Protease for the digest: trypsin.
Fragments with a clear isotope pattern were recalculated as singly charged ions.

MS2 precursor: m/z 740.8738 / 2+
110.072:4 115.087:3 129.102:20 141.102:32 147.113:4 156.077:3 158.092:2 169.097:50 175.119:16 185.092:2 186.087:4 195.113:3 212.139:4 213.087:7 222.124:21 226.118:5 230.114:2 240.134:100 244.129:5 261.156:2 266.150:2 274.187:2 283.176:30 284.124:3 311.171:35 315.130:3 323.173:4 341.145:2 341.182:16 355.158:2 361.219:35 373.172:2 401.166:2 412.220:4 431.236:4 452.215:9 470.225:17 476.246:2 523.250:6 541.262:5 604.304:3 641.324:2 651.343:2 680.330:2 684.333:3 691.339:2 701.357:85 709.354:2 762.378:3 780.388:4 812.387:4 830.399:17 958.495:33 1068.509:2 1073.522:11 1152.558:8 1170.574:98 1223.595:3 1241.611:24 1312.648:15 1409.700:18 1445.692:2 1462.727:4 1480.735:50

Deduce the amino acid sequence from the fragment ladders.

Given a precursor m/z of 740.8738 and a charge of 2+, the neutral mass equals 1479.733 Da.

y ladder, starting at 19.018 for water plus a proton, read from the C-terminus:
y1 175.119: +156.101 = R
y2 274.187: +99.068 = V
y3 361.219: +87.032 = S
y4 476.246: +115.027 = D
y(n) 604.304: +128.058 = a gap consistent with Q, or A + G
y(n) 701.357: +97.053 = P
y(n) 830.399: +129.042 = E
y(n) 958.495: +128.096 = K
y(n) 1073.522: +115.027 = D
y(n) 1170.574: +97.052 = P
y(n) 1241.611: +71.037 = A
y(n) 1312.648: +71.037 = A
y(n) 1409.700: +97.052 = P
Subtracting the last y ion from MH+: 71.04 = A

The b ladder begins at 1.007 (a proton) and is read from the N-terminus:
b2 169.097: +168.090 = a gap consistent with A + P
b3 240.134: +71.037 = A
b4 311.171: +71.037 = A
b6 523.250: +212.079 = a gap consistent with D + P
b7 651.343: +128.093 = K
b8 780.388: +129.045 = E

From these steps alone: APAAPDKEP<gap 128.058>DSVR.

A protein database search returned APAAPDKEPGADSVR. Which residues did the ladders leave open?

Gap 128.058 -> GA (128.059)
The whole peptide comes to 1479.732 Da, against 1479.733 measured.

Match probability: 99%
Annotation: {"a2+": 141.102, "y1-NH3+": 158.092, "b2+": 169.097, "y1+": 175.119, "internal PD-CO": 185.092, "a3+": 212.139, "internal PD": 213.087, "b3-H2O+": 222.124, "internal PGA": 226.118, "b3+": 240.134, "internal DK": 244.129, "y2+": 274.187, "a4+": 283.176, "internal APD": 284.124, "b4+": 311.171, "internal PGAD": 341.145, "internal PDK": 341.182, "y3+": 361.219, "internal DKE": 373.172, "internal APDK": 412.220, "internal PAAPD": 452.215, "internal PDKE": 470.225, "y4+": 476.246, "b6+": 523.250, "y6+": 604.304, "b7+": 651.343, "y7-NH3+": 684.333, "y7+": 701.357, "b8-H2O+": 762.378, "b8+": 780.388, "y8-H2O+": 812.387, "y8+": 830.399, "y9+": 958.495, "y10+": 1073.522, "y11-H2O+": 1152.558, "y11+": 1170.574, "y12-H2O+": 1223.595, "y12+": 1241.611, "y13+": 1312.648, "y14+": 1409.700, "p+": 1480.735}